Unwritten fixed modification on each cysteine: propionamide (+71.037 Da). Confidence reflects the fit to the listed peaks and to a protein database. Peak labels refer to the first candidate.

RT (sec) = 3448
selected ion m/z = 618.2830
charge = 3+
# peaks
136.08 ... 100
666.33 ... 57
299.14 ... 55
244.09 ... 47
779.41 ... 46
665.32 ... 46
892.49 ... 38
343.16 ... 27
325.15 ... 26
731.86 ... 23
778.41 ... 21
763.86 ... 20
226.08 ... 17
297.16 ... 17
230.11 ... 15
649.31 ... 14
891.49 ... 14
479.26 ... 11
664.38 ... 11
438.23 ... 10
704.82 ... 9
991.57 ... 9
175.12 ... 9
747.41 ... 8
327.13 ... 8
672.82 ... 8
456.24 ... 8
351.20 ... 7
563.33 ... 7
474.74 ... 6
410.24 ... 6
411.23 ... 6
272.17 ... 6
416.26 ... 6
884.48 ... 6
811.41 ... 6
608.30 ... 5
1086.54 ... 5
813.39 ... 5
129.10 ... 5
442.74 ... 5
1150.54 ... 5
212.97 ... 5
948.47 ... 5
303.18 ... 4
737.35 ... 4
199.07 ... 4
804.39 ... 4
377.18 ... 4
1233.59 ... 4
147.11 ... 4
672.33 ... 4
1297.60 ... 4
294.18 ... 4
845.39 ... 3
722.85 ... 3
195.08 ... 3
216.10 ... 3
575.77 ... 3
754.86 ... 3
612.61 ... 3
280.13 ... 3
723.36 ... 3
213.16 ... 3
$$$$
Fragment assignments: 175.12 (y1) | 303.18 (y2) | 416.26 (y3) | 563.33 (y4) | 664.38 (y5) | 811.41 (y6) | 948.47 (y7) | 474.74 (y7++) | 575.77 (y9++) | 1297.60 (y10) | 649.31 (y10++) | 763.86 (y12++) | 845.39 (y13++) | 327.13 (b2) | 747.41 (y6-CH4SO) | 884.48 (y7-CH4SO) | 442.74 (y7-CH4SO++) | 1086.54 (y9-CH4SO) | 1233.59 (y10-CH4SO) | 704.82 (y11-NH3++) | 731.86 (y12-CH4SO++) | 813.39 (y13-CH4SO++) | 299.14 (a2) | 612.61 (p-NH3+++) | 377.18 (internal-TQF) | 136.08 (Imm-Y)
Match: YYTQFSDHM(+15.99)TFLQR, 99%
Mods: oxidation on M9
Formula: C84H117N21O25S
Theoretical neutral mass: 1851.8250 Da
Error: +1.2 ppm
Share of listed intensity explained: 40%
Bond coverage: 11 of 13
Order taken from the database: T3-Q4, S6-D7
Probably mixed in: ENVLIGEGAGFK (2+), giving 147.11 (y1) | 244.09 (b2) | 294.18 (y2) | 343.16 (b3) | 351.20 (y3) | 456.24 (b4) | 479.26 (y5) | 608.30 (y6) | 665.32 (y7) | 778.41 (y8) | 891.49 (y9)

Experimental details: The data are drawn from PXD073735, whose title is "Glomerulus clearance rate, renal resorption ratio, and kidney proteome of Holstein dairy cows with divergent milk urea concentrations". The material is from Bos taurus. Proteolysis was carried out with trypsin. Instrument used: Q Exactive HF.